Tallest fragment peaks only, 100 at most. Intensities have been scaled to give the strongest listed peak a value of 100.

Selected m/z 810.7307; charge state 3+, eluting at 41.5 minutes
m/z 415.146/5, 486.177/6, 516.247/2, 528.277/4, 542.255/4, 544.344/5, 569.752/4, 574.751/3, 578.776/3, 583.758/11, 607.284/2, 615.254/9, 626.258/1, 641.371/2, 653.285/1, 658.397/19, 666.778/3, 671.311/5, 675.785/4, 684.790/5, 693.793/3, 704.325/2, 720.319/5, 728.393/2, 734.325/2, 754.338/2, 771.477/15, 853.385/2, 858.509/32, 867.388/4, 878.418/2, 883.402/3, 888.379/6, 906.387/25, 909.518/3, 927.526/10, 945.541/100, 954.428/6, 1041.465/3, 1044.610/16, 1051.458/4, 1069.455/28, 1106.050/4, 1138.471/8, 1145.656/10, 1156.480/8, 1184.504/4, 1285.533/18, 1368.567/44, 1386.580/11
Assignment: S(fo)SPDAEKYYSETVSSLNNVLAK
Posterior probability: 30%
Also possible: SS(fo)PDAEKYYSETVSSLNNVLAK, 30%; (fo)-SSPDAEKYYSETVSSLNNVLAK, 30%
The fragments leave the site open.
Interpreted peaks for the leading candidate: [(544.344, "y5"), (658.397, "y6"), (771.477, "y7"), (858.509, "y8"), (945.541, "y9"), (1044.610, "y10"), (1145.656, "y11"), (415.146, "b4"), (906.387, "b8"), (1069.455, "b9"), (1156.480, "b10"), (1285.533, "b11"), (1386.580, "b12"), (693.793, "b12²⁺"), (641.371, "y6-NH3"), (927.526, "y9-H2O"), (1106.050, "y20-NH3²⁺"), (888.379, "b8-H2O"), (1138.471, "b10-H2O"), (1368.567, "b12-H2O"), (684.790, "b12-H2O²⁺"), (734.325, "b13-H2O²⁺"), (1041.465, "b19-H2O²⁺"), (704.325, "PDAEKY internal")]

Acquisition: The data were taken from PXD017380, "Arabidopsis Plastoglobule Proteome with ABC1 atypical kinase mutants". The sample was sourced from Arabidopsis thaliana. Experimental condition: strain: Col-0; time: 2.5 weeks growth; medium: soil, 16 hour photoperiod. Digestion of the proteins employed trypsin. Recorded on Q Exactive.